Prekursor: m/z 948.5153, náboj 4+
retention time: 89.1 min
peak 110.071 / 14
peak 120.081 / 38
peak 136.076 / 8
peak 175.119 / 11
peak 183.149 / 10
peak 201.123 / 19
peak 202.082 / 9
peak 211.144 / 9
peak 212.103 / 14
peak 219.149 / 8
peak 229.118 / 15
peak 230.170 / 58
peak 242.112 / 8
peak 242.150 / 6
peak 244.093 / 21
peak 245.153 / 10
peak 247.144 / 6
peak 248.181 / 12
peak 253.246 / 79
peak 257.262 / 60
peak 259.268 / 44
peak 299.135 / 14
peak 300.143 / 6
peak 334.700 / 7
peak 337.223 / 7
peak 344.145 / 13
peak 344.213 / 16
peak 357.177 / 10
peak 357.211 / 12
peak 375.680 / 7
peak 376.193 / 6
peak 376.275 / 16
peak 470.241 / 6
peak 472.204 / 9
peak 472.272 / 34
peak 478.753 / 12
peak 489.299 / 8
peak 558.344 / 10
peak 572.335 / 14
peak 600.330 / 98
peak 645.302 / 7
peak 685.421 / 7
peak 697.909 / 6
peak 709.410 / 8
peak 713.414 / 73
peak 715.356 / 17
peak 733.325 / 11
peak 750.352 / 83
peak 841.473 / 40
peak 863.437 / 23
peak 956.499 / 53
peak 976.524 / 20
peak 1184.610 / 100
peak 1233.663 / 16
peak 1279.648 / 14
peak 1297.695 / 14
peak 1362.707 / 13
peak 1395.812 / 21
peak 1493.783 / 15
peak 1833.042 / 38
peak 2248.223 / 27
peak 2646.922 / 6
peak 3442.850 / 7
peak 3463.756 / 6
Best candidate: [+229.1629]-NQQLQDLDLFVNSVDLK[+229.1629]EGSLLLPNYNSR 50%; [+229.1629]-NQQLQDLDIFVNSVDIK[+229.1629]EGSLLLPNYNSR 50%
The sequence fits with Ile and with Leu.
Neutral mass: 3790.032 Da
Ion assignments (first sequence): 120.08 = imm. F | 136.08 = imm. Y | 175.12 = y1 | 183.15 = internal LP-CO | 201.12 = internal SL | 202.08 = internal NS | 211.14 = internal LP | 212.10 = internal PN | 219.15 = internal FV-CO | 229.12 = internal DL | 230.17 = intact tag | 242.15 = internal QL | 244.09 = internal QD | 247.14 = internal FV | 344.15 = internal DLD | 344.21 = b1 | 357.18 = internal LQD | 375.68 = y6++ | 376.19 = y3 | 472.20 = internal QDLD | 472.27 = b2 | 572.34 = a3 | 600.33 = b3 | 685.42 = a4 | 713.41 = b4 | 733.33 = y6-NH3 | 750.35 = y6 | 841.47 = b5 | 863.44 = y7 | 956.50 = b6 | 976.52 = y8 | 1184.61 = b8 | 1233.66 = y11 | 1297.70 = b9 | 1362.71 = y12 | 1833.04 = y14 | 2248.22 = y18

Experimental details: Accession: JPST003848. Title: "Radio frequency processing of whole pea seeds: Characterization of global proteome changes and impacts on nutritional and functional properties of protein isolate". Organism: Lathyrus oleraceus subsp. oleraceus. Sample conditions: material: seed protein isolate. The protease used was trypsin. Spectra were acquired on Q Exactive.